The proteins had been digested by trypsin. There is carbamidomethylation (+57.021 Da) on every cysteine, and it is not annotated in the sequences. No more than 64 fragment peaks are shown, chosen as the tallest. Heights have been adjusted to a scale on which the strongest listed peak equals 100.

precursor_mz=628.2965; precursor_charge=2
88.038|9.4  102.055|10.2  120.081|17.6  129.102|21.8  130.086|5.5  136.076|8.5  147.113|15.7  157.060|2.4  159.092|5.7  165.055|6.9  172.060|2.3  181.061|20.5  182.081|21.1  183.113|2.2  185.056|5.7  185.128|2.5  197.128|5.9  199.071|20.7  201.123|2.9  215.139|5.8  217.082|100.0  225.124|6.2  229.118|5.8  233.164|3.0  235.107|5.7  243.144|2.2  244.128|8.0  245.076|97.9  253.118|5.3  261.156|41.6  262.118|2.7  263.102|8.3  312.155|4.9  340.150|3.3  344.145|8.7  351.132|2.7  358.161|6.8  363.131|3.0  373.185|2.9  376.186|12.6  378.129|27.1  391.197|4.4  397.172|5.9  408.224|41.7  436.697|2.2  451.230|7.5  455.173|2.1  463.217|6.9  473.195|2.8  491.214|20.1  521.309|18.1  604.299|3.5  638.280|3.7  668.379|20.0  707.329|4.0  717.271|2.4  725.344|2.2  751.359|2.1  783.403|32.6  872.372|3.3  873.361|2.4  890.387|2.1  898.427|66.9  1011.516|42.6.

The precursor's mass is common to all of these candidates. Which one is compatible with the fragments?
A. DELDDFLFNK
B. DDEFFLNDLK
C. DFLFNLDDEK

Select A (DELDDFLFNK). The b and y ion matches total 10 for A, 1 for B and 3 for C.

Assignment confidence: 0.99
Annotated peaks: a1 at 88.04 | Imm-E at 102.06 | Imm-F at 120.08 | y1-H2O at 129.10 | y1-NH3 at 130.09 | y1 at 147.11 | int LD-CO at 201.12 | a2 at 217.08 | int LD at 229.12 | int DF-CO at 235.11 | y2-H2O at 243.14 | y2-NH3 at 244.13 | b2 at 245.08 | y2 at 261.16 | int FN at 262.12 | int DF at 263.10 | b3-H2O at 340.15 | int LDD at 344.15 | b3 at 358.16 | int DFL at 376.19 | int DDF at 378.13 | y3-NH3 at 391.20 | y3 at 408.22 | b4-H2O at 455.17 | int LDDF at 491.21 | y4 at 521.31 | y5 at 668.38 | b6-H2O at 717.27 | y6 at 783.40 | y7 at 898.43 | y8 at 1011.52